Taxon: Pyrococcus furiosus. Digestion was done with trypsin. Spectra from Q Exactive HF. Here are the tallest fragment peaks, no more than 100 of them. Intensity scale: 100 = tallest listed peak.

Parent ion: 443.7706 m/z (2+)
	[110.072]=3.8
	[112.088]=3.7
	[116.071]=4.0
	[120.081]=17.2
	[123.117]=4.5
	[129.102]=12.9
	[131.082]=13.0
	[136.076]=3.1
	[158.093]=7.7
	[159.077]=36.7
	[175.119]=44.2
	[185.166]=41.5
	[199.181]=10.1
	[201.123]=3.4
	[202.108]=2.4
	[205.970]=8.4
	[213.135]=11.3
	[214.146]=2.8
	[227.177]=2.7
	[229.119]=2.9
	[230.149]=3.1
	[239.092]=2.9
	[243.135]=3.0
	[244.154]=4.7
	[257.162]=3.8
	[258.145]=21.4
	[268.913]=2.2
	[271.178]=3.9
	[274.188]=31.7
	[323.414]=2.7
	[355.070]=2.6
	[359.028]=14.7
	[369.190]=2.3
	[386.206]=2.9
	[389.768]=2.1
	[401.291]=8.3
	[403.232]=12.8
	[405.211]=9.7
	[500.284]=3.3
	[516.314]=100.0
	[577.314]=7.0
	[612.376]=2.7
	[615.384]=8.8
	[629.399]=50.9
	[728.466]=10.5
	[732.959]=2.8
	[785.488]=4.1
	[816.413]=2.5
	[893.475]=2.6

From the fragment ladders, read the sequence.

With m/z 443.7706 and charge 2+, the precursor has a neutral mass of 885.527 Da.

We read the y series from the C-terminus, starting from water plus a proton (19.018):
y1 175.119: +156.101 = R
y2 274.188: +99.069 = V
y3 403.232: +129.044 = E
y4 516.314: +113.082 = L/I
y5 629.399: +113.085 = L/I
y6 728.466: +99.067 = V
y7 785.488: +57.022 = G
MH+ minus the last y ion: 101.05 = T

b ions, from the N-terminus, starting at a proton (1.007):
b2 159.077: +158.070 = perhaps A + S, or G + T (order unknown)
b3 258.145: +99.068 = V

The peptide assignment is TGVIIEVR, for which the calculated mass is 885.528 Da. The mass differences alone cannot distinguish L from I.

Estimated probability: 90%
Annotated peaks:
y4: 516.314
y5: 629.399
y1: 175.119
b2: 159.077
y2: 274.188
b3: 258.145
a2: 131.082
y3: 403.232
y6: 728.466
int(II-CO): 199.181
y1-NH3: 158.093
y7: 785.488
y2-NH3: 257.162
R-NH3 immonium: 112.088
int(EV-CO): 201.123
a3: 230.149
int(IE): 243.135
int(EV): 229.119
y3-NH3: 386.206
int(II): 227.177
y5-NH3: 612.376